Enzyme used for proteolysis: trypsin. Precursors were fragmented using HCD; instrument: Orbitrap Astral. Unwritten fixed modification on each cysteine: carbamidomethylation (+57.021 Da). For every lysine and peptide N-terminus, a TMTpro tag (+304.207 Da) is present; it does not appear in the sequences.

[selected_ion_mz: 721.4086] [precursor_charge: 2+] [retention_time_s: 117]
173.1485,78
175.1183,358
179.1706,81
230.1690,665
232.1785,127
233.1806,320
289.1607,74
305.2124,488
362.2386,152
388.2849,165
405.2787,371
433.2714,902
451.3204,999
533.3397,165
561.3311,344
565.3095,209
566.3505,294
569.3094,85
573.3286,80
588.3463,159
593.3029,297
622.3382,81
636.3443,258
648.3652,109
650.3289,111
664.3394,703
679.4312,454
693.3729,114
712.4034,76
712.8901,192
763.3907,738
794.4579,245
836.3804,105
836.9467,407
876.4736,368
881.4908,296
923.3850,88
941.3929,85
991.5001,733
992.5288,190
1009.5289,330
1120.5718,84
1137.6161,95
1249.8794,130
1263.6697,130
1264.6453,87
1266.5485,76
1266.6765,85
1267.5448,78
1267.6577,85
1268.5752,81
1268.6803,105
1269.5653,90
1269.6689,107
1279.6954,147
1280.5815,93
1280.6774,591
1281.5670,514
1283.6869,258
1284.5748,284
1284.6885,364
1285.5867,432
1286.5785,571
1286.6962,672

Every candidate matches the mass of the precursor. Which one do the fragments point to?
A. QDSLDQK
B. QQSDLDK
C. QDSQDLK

The answer is B.

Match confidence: 0.99
Ions assigned: 305.21 -> intact tag; 405.28 -> a1; 433.27 -> b1; 451.32 -> y1; 533.34 -> a2; 561.33 -> b2; 566.35 -> y2; 648.37 -> b3; 679.43 -> y3; 712.40 -> prec-H2O²⁺; 763.39 -> b4; 794.46 -> y4; 876.47 -> b5; 881.49 -> y5; 991.50 -> b6; 992.53 -> y6-NH3